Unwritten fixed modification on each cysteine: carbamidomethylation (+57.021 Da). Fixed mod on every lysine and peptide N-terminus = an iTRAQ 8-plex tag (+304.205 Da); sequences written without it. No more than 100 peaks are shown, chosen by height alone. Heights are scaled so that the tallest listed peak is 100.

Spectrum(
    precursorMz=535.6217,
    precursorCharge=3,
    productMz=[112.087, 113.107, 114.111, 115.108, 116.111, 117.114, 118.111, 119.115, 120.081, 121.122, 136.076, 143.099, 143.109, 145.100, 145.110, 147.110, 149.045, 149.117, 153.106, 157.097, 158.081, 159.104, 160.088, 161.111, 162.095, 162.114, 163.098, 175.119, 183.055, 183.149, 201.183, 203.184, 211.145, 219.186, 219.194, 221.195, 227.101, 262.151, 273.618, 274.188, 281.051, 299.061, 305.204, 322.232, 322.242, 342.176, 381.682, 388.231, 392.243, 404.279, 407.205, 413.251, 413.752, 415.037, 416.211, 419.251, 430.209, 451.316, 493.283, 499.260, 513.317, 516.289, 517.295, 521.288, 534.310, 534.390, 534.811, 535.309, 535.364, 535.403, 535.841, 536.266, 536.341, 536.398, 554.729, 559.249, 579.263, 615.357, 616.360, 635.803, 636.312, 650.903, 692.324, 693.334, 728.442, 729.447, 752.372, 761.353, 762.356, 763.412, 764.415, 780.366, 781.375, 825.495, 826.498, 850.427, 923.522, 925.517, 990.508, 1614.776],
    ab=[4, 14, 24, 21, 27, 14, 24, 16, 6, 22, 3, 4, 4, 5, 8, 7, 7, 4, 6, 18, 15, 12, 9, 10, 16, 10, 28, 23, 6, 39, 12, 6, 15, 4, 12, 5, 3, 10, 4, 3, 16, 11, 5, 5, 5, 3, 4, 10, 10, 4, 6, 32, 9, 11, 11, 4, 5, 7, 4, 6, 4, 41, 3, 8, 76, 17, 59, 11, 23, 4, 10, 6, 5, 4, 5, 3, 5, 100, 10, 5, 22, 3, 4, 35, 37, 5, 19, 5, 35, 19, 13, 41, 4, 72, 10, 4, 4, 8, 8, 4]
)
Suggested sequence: SEDGSPIVQNVR
Estimated confidence: secure
Competing matches: none
PTMs: only the fixed ones; Chemical formula: C60[13C]7H113N20[15N]O24; Monoisotopic mass: 1603.8473 Da; Matched intensity: 55%; Observed mass: 1603.843 Da; Stretches of unproven order: none
Labelled peaks: {"112.087": "imm R-17", "113.107": "reporter ion", "114.111": "reporter ion", "115.108": "reporter ion", "116.111": "reporter ion", "117.114": "reporter ion", "118.111": "reporter ion", "119.115": "reporter ion", "121.122": "reporter ion", "175.119": "y1", "183.149": "internal PI-28", "211.145": "internal PI", "274.188": "y2", "342.176": "internal VQN", "388.231": "y3", "392.243": "b1", "413.251": "y7(2+)", "413.752": "y7(2+) isotope", "499.260": "y4-17", "516.289": "y4", "517.295": "y4 isotope", "521.288": "b2", "615.357": "y5", "616.360": "y5 isotope", "636.312": "b3", "693.334": "b4", "728.442": "y6", "729.447": "y6 isotope", "752.372": "a5", "762.356": "b5-18", "780.366": "b5", "781.375": "b5 isotope", "825.495": "y7", "826.498": "y7 isotope", "990.508": "b7"}

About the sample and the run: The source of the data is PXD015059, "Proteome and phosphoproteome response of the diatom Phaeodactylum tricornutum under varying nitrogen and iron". Source species: Phaeodactylum tricornutum. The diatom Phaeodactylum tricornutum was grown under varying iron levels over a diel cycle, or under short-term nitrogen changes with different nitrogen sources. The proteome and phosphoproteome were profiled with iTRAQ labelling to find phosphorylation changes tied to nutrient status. Recorded for this sample: material: cells; fraction: fraction 4. MS instrument: LTQ Orbitrap Velos.